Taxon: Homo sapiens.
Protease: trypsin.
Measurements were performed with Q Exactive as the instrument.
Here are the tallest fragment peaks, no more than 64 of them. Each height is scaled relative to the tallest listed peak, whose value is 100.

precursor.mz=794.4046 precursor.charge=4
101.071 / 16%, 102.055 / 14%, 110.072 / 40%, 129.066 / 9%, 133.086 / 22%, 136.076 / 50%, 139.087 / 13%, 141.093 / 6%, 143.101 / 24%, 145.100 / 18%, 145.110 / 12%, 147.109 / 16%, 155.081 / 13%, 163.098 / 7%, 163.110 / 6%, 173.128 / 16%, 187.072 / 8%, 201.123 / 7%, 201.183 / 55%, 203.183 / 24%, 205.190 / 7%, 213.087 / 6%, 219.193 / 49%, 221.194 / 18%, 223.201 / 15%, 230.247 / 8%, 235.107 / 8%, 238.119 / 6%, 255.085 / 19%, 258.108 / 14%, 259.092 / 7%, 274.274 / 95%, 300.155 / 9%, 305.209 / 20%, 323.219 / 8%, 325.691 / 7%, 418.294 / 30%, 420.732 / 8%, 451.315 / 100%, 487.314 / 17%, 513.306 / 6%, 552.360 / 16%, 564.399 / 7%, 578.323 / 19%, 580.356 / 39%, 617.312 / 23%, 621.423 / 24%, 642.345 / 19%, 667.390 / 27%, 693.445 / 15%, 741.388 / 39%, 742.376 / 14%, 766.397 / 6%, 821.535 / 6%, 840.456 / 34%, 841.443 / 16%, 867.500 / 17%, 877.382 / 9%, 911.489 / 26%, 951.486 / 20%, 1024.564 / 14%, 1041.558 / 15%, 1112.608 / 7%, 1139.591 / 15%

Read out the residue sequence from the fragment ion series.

The 4+ precursor ion, m/z 794.4046, has neutral mass 3173.589 Da.

With water plus a proton (19.018) as the starting point, the y ladder from the C-terminus reads:
y1 451.315: +432.297 = K(+304.21)
y2 580.356: +129.041 = E
y3 693.445: +113.089 = L/I
y5 867.500: +174.055 = maybe S + S
y7 1041.558: +174.058 = maybe S + S
y8 1112.608: +71.050 = A
From the final y ion to the full peptide (MH+): 2061.99 = residues not identified by this step

Reading the b ions from the N-terminus, with a proton (1.007) as the start:
b1 418.294: +417.287 = L/I with the terminal +304.21
b2 578.323: +160.029 = C(+57.02)
b3 741.388: +163.065 = Y
b4 840.456: +99.068 = V
b5 911.489: +71.033 = A
b6 1024.564: +113.075 = L/I
b7 1139.591: +115.027 = D

Given the precursor mass, the b ion at 1139.591 and the y ion at 1112.608 break bonds that are 923.40 apart: residues not identified by this step

That gives (itraq8)-LC(cam)YVALD[923.40 Da]A[174.058 Da][174.055 Da]LEK(itraq8); these steps do not settle the rest. Leu and Ile weigh the same, so both are written L.

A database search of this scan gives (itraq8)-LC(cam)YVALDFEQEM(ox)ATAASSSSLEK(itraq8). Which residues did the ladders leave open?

The gap of 923.40 is FEQEM(ox)ATA, calculated 923.369.
The gap of 174.058 is SS, calculated 174.064.
The gap of 174.055 is SS, calculated 174.064.
Whole peptide: calculated 3173.572 Da, measured 3173.589.

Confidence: fairly high, 90%
Fragment annotation:
- 451.315: y1+
- 136.076: Imm-Y
- 741.388: b3+
- 580.356: y2+
- 840.456: b4+
- 418.294: b1+
- 911.489: b5+
- 305.209: whole tag
- 578.323: b2+
- 867.500: y5+
- 101.071: Imm-Q
- 693.445: y3+
- 1041.558: y7+
- 1139.591: b7+
- 102.055: Imm-E
- 1024.564: b6+
- 300.155: ALD internal
- 1112.608: y8+